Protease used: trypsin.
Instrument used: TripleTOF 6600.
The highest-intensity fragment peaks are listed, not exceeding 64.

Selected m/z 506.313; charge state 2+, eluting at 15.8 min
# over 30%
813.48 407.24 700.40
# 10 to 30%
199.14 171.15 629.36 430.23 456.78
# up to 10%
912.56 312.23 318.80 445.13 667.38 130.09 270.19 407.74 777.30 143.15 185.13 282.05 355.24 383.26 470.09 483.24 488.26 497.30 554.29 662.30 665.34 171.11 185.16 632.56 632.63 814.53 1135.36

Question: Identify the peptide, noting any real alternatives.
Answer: VVIAAKPGEK [99%]

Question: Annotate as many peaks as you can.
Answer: 130.09 y1-NH3+, 171.15 a2+, 199.14 b2+, 312.23 b3+, 407.24 y8++, 430.23 y4+, 456.78 y9++, 497.30 precursor-H2O++, 629.36 y6+, 700.40 y7+, 813.48 y8+, 912.56 y9+